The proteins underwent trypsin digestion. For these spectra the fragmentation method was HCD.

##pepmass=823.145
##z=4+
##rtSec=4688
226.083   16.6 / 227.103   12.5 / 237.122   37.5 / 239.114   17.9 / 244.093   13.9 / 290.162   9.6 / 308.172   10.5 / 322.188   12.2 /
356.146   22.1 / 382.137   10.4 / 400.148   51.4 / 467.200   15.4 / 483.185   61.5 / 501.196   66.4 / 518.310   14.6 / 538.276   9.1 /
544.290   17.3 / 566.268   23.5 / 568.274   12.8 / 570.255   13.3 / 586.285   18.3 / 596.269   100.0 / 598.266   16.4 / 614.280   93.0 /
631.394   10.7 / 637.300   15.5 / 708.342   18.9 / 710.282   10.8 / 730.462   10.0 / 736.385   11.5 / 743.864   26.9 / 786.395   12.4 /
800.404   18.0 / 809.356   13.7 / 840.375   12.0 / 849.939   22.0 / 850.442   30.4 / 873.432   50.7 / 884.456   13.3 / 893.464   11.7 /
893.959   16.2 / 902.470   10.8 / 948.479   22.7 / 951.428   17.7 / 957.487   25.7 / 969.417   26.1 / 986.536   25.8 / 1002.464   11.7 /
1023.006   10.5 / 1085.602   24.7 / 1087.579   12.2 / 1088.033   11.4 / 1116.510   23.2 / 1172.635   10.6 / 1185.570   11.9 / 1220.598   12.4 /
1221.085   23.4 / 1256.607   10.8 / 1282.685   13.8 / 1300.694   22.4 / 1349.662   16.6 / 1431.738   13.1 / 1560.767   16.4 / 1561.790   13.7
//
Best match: MMHTIPEEPVLAHIVSQMENESNQHVAAF (99%)
Mods: none; Elemental formula: C142H221N39O45S3; Monoisotopic mass: 3288.5366 Da; Matched intensity: 70%; Backbone bonds with an ion: 18 of 28; Precursor neutral mass: 3288.551 Da; Peptide ends: one end was not made by the enzyme
Identified fragments:
y2	237.122
y5	544.290
y7	786.395
y8	873.432
y9	1002.464
y10	1116.510
b3	400.148
b4	501.196
b5	614.280
b7	840.375
b8	969.417
b12	1349.662
b13++	743.864
b14++	800.404
b15++	849.939
b16++	893.464
b17++	957.487
b18++	1023.006
b3-H2O	382.137
b4-H2O	483.185
b5-H2O	596.269
b16-H2O++	884.456
b17-H2O++	948.479
a5	586.285
EN-H2O internal	226.083
PE internal	227.103
HT internal	239.114
EN internal	244.093
HVA internal	308.172
LAH internal	322.188
PEE internal	356.146
SNQH internal	467.200
PVLAH internal	518.310
PVLAHI internal	631.394
b15++ isotope	850.442
b16++ isotope	893.959